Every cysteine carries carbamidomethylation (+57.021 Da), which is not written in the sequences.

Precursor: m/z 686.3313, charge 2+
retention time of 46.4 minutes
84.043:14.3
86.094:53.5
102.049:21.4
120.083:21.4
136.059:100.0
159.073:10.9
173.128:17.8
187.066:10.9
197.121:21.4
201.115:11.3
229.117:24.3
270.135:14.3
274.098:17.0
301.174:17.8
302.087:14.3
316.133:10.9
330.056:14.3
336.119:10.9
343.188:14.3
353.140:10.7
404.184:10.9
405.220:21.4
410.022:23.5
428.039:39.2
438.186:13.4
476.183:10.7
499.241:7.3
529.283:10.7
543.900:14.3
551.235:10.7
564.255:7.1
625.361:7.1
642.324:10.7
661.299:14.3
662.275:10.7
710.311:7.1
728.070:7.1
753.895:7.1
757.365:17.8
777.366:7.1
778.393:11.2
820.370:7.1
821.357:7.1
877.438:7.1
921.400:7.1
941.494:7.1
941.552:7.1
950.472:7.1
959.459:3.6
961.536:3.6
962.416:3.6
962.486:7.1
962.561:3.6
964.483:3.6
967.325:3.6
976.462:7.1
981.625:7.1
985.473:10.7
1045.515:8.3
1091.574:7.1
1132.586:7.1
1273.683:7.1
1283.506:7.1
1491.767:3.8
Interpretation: GESIDIDGYQFK
Confidence: highly likely, 90%
Close rivals: none found
Modifications: none | Precursor mass error: +9.2 ppm | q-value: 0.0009 | Precursor neutral mass: 1370.648 Da | Order not fixed by the main ion series: G1-E2, D5-I6, G8-K12
Annotation:
84.043:14.3 (immonium E-H2O)
86.094:53.5 (immonium L/I)
102.049:21.4 (unassigned)
120.083:21.4 (immonium F)
136.059:100.0 (unassigned)
159.073:10.9 (a2+)
173.128:17.8 (unassigned)
187.066:10.9 (b2+)
197.121:21.4 (unassigned)
201.115:11.3 (unassigned)
229.117:24.3 (unassigned)
270.135:14.3 (unassigned)
274.098:17.0 (b3+)
301.174:17.8 (unassigned)
302.087:14.3 (unassigned)
316.133:10.9 (unassigned)
330.056:14.3 (unassigned)
336.119:10.9 (internal DGY)
343.188:14.3 (unassigned)
353.140:10.7 (unassigned)
404.184:10.9 (unassigned)
405.220:21.4 (y3-NH3+)
410.022:23.5 (unassigned)
428.039:39.2 (unassigned)
438.186:13.4 (unassigned)
476.183:10.7 (unassigned)
499.241:7.3 (unassigned)
529.283:10.7 (unassigned)
543.900:14.3 (unassigned)
551.235:10.7 (unassigned)
564.255:7.1 (unassigned)
625.361:7.1 (unassigned)
642.324:10.7 (y5+)
661.299:14.3 (unassigned)
662.275:10.7 (unassigned)
710.311:7.1 (unassigned)
728.070:7.1 (unassigned)
753.895:7.1 (unassigned)
757.365:17.8 (y6+)
777.366:7.1 (unassigned)
778.393:11.2 (unassigned)
820.370:7.1 (unassigned)
821.357:7.1 (unassigned)
877.438:7.1 (unassigned)
921.400:7.1 (unassigned)
941.494:7.1 (unassigned)
941.552:7.1 (unassigned)
950.472:7.1 (unassigned)
959.459:3.6 (unassigned)
961.536:3.6 (unassigned)
962.416:3.6 (unassigned)
962.486:7.1 (unassigned)
962.561:3.6 (unassigned)
964.483:3.6 (unassigned)
967.325:3.6 (unassigned)
976.462:7.1 (unassigned)
981.625:7.1 (unassigned)
985.473:10.7 (y8+)
1045.515:8.3 (unassigned)
1091.574:7.1 (unassigned)
1132.586:7.1 (unassigned)
1273.683:7.1 (unassigned)
1283.506:7.1 (unassigned)
1491.767:3.8 (unassigned)

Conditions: The peptides come from proteins digested with trypsin.